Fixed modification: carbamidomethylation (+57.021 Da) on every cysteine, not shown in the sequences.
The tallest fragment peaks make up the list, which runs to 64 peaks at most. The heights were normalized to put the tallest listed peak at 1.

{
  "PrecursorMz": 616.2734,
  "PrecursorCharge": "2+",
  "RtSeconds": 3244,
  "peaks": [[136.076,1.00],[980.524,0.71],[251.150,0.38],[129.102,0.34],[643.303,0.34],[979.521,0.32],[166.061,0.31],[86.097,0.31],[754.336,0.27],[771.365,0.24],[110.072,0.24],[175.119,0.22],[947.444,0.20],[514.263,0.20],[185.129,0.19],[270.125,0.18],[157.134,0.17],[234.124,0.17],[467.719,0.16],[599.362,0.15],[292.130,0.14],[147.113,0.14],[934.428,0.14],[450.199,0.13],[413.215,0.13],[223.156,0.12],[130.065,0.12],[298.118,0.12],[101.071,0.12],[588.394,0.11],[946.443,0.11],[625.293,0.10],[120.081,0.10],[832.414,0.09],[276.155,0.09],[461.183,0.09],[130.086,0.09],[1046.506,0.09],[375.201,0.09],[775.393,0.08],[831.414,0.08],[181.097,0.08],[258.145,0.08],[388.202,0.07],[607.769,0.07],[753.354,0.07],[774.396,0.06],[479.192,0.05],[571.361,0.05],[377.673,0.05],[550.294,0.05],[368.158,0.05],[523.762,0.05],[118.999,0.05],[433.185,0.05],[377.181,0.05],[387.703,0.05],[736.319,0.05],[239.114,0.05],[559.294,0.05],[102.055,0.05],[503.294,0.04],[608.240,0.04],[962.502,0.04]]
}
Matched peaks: imm Q = 101.07, imm E = 102.06, imm H = 110.07, y1-H2O = 129.10, y1-NH3 = 130.09, imm Y = 136.08, y1 = 147.11, internal TH = 239.11, y2-H2O = 258.15, a2 = 270.13, y2 = 276.16, internal YQ = 292.13, b2 = 298.12, internal ETH = 368.16, y6-H2O++ = 377.18, y6-NH3++ = 377.67, y3 = 413.22, a3 = 433.19, b3 = 461.18, y7++ = 467.72, y4 = 514.26, y5-H2O = 625.29, y5 = 643.30, y6-H2O = 753.35, y6-NH3 = 754.34, y6 = 771.37, y7 = 934.43
Peptide call: [Glu->pyro-Glu]-EWYQETHEK, probability 75%
Precursor neutral mass: 1230.532 Da

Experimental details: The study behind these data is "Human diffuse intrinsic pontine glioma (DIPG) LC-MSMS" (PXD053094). Sample source (organism): Homo sapiens. The proteins had been digested by trypsin. Spectra were acquired by HCD fragmentation; the instrument was Q Exactive HF.